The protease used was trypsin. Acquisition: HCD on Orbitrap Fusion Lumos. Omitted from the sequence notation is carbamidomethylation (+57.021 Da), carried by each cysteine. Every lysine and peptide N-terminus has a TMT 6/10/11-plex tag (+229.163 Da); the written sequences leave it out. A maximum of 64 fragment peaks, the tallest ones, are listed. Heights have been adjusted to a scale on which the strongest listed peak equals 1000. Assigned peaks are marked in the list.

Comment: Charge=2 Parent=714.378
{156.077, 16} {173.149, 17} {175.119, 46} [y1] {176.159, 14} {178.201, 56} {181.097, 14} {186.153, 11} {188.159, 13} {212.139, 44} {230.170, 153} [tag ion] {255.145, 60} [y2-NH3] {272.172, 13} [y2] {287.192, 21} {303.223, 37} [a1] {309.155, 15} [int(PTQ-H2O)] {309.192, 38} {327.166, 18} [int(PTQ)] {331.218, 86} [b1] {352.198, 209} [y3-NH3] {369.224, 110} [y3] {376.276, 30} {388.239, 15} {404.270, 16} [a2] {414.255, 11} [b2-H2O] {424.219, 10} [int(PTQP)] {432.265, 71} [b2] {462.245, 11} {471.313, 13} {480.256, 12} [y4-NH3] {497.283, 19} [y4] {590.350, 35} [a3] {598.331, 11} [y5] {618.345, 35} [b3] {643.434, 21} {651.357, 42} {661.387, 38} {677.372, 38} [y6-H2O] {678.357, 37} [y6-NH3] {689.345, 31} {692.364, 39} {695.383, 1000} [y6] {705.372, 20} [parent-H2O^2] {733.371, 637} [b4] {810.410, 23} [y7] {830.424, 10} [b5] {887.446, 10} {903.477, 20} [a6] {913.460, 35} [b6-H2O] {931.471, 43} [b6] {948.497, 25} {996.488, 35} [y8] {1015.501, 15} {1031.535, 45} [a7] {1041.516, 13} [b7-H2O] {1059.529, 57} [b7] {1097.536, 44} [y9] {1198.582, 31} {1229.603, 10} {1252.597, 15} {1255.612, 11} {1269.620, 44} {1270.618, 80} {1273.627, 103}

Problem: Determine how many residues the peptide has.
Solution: Length: 10 residues.

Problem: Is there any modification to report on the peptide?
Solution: No, none.

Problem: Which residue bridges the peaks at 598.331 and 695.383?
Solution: That is a gap of 97.052, so it matches proline (P) (residue mass 97.053).

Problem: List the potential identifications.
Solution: TTWDPTQPPR
Confidence: almost certain, 99%
Other possibilities: none

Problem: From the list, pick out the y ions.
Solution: y1, y2, y3, y4, y5, y6, y7, y8 and y9.

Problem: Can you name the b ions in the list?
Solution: b1, b2, b3, b4, b5, b6 and b7.